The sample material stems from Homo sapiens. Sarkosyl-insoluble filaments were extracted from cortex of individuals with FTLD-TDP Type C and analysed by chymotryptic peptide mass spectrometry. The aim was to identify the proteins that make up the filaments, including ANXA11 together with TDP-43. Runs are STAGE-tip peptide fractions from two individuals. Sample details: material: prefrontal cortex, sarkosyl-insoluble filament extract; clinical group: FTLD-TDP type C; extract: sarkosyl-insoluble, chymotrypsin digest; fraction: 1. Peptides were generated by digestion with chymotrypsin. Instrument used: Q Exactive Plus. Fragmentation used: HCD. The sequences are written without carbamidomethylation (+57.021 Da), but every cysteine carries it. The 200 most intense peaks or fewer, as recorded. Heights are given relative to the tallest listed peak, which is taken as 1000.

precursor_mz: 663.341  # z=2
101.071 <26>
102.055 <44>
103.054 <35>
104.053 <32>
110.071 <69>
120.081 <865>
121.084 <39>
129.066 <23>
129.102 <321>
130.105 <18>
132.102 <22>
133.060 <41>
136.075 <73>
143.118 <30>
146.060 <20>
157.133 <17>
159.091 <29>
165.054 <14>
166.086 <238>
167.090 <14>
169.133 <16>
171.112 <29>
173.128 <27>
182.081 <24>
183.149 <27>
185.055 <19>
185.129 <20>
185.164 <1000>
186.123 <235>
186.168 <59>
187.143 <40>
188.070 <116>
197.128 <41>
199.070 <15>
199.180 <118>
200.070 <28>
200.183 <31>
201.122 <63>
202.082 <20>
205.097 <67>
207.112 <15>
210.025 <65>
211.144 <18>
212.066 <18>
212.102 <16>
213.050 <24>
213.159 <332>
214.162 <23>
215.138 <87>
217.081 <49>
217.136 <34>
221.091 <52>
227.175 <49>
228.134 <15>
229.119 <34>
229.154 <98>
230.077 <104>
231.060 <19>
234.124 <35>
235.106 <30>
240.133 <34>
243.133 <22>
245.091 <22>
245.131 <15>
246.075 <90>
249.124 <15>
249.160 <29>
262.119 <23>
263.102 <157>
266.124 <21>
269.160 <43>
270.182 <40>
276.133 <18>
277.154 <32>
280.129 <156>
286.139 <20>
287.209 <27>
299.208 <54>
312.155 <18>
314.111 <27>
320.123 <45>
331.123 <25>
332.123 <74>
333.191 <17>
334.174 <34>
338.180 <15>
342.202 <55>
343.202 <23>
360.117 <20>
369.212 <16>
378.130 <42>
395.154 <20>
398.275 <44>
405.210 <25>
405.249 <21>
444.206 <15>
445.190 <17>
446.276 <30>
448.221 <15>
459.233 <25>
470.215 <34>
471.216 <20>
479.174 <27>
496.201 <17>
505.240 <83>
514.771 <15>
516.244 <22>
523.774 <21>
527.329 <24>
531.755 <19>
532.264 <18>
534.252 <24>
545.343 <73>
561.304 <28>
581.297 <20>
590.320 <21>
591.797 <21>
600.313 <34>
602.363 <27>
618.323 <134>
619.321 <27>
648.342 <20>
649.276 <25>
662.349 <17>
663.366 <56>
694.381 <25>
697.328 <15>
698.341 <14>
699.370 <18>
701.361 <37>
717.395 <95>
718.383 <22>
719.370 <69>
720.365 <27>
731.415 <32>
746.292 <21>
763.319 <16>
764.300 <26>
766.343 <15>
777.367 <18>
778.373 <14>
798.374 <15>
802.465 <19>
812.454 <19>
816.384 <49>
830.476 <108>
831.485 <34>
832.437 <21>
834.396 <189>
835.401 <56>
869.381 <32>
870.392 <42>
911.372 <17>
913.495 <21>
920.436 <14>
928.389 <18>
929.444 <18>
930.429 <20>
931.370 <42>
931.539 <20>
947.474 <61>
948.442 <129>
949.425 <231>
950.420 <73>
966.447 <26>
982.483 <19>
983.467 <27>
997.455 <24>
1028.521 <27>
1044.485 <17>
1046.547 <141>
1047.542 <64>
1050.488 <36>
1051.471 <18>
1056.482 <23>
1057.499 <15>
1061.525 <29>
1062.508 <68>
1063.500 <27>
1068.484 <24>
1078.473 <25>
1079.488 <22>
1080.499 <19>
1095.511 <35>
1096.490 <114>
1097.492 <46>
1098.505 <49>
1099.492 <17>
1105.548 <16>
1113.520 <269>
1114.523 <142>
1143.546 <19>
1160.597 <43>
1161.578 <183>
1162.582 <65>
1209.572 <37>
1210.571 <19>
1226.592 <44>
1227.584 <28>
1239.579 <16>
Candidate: VLGKFGDLTDNF
ID confidence: firm
Other possibilities: nothing close
Modifications: none
Formula: C61H92N14O19
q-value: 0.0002
Protein match: Double-stranded RNA-specific editase 1 (ADARB1, P78563)
Protein positions: 331-342
Taxon: Homo sapiens
Identified fragments: {"120.08": "imm(F)", "121.08": "imm(F) 13C", "143.12": "LG-CO internal", "166.09": "y1", "167.09": "y1 13C", "171.11": "LG internal", "185.16": "a2", "186.12": "GK internal", "186.17": "a2 13C", "187.14": "LT-CO internal", "197.13": "LT-H2O internal", "199.07": "TD-H2O internal", "201.12": "DL-CO internal", "202.08": "DN-CO internal", "205.10": "FG internal", "213.16": "b2", "214.16": "b2 13C", "215.14": "LT internal", "217.08": "TD internal", "229.12": "DL internal", "230.08": "DN internal", "262.12": "y2-H2O", "263.10": "y2-NH3", "270.18": "b3", "280.13": "y2", "286.14": "GDL internal", "299.21": "LGK internal", "320.12": "FGD internal", "331.12": "TDN internal", "333.19": "GKF internal", "378.13": "y3-NH3", "395.15": "y3", "398.28": "b4", "444.21": "LTDN internal", "445.19": "DLTD internal", "446.28": "LGKF internal", "448.22": "KFGD internal", "479.17": "y4-NH3", "496.20": "y4", "514.77": "b10-H2O^2", "523.77": "b10^2", "527.33": "b5-H2O", "545.34": "b5", "602.36": "b6", "717.40": "b7", "763.32": "y7-H2O", "764.30": "y7-NH3", "830.48": "b8", "831.49": "b8 13C", "911.37": "y8-NH3", "1046.55": "b10", "1047.54": "b10 13C", "1095.51": "y10-H2O", "1096.49": "y10-NH3", "1097.49": "y10-NH3 13C", "1098.51": "y10-NH3 13C2", "1113.52": "y10", "1114.52": "y10 13C", "1160.60": "b11", "1209.57": "y11-NH3", "1210.57": "y11-NH3 13C", "1226.59": "y11"}